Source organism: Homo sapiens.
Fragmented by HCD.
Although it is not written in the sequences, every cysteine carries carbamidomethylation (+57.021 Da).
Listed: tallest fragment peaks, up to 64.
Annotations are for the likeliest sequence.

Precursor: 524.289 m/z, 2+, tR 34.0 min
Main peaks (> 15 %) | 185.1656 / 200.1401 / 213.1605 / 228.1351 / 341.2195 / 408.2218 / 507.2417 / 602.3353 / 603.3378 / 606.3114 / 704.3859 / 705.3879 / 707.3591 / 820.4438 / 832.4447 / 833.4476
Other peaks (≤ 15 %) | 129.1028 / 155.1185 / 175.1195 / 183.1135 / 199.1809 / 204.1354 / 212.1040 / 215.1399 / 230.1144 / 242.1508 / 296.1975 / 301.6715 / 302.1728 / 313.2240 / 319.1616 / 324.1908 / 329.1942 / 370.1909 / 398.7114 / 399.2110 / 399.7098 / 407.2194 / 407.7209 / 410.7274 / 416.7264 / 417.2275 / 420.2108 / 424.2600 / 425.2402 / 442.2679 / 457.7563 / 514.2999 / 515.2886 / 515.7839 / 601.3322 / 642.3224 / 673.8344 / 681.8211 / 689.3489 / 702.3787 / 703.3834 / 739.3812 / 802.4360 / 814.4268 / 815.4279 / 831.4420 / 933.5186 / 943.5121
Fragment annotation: {"204.14": "y2", "319.16": "y3", "420.21": "y4", "507.24": "y5", "606.31": "y6", "707.36": "y7", "820.44": "y8", "410.73": "y8^2", "228.14": "b2", "341.22": "b3", "442.27": "b4", "129.10": "y1-H2O", "689.35": "y7-H2O", "802.44": "y8-H2O", "324.19": "b3-NH3", "424.26": "b4-H2O", "425.24": "b4-NH3", "200.14": "a2", "313.22": "a3", "515.29": "prec-H2O^2", "215.14": "internal-IT"}
Sequence: NLITVSTDGK
Posterior probability: 99%
Formula: C44H78N12O17
Monoisotopic mass: 1046.5608 Da
Share of listed intensity explained: 56%
Cleavages seen: 7 of 9
Measured neutral mass: 1046.563 Da
Order not shown by the fragments: N1-L2, G9-K10